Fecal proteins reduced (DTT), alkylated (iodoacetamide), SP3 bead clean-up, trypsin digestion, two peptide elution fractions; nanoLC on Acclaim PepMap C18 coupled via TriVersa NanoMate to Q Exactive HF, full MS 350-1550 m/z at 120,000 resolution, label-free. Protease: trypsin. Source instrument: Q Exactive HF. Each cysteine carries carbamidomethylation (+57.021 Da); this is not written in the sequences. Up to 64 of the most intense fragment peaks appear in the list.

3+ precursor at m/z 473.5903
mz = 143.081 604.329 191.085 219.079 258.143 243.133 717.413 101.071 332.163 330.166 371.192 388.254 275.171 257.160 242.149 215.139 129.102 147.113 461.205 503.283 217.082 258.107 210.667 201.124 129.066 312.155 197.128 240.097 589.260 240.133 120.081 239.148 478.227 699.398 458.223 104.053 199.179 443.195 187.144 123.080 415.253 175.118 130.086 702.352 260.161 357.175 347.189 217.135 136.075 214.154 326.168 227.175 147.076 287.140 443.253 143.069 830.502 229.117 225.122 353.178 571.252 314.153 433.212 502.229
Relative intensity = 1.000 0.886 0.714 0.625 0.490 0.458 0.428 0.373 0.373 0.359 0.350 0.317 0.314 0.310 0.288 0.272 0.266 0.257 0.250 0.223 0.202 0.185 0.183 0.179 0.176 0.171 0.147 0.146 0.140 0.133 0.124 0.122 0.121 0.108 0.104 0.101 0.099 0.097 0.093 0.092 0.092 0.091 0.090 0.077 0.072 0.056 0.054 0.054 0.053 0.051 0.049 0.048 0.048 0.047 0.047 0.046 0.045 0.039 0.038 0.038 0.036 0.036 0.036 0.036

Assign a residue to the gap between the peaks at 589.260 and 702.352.
The distance between the peaks is 113.092, which fits the residue mass of leucine or isoleucine (L/I), 113.084.

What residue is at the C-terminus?
Lysine, i.e. K.

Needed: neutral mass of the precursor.
Subtract 1.00728 from the m/z and multiply the result by 3: 1417.749 Da.

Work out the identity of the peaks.
147.113: y1 +K, 275.171: y2 +Q, 388.254: y3 +I, 503.283: y4 +D, 604.329: y5 +T, 717.413: y6 +L, 830.502: y7 +I, 219.079: b2 +SM, 332.163: b3 +L, 461.205: b4 +E, 589.260: b5 +Q, 702.352: b6 +I, 129.102: y1-H2O, 130.086: y1-NH3, 257.160: y2-H2O, 258.143: y2-NH3, 699.398: y6-H2O, 314.153: b3-H2O, 443.195: b4-H2O, 571.252: b5-H2O, 191.085: a2, 433.212: a4, 187.144: int LT-CO, 197.128: int LT-H2O, 199.179: int IL-CO, 201.124: int DI-CO, 214.154: int QI-CO, 215.139: int LT, 217.082: int TD, 225.122: int LE-H2O, 227.175: int IL, 229.117: int DI, 240.097: int EQ-H2O, 242.149: int QI, 243.133: int LE, 258.107: int EQ, 312.155: int LTD-H2O, 330.166: int LTD, 357.175: int DIQ, 371.192: int LEQ, 458.223: int TDIQ, 502.229: int MLEQ, 101.071: immonium Q, 104.053: immonium M

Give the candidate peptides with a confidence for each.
{"SMLEQILTDIQK": "very strong"}

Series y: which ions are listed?
y1, y2, y3, y4, y5, y6 and y7.

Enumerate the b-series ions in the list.
b2, b3, b4, b5 and b6.

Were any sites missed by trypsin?
None were missed.

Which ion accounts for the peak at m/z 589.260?
m/z 589.260: b5, the first 5 residues (SMLEQ), charge 1+.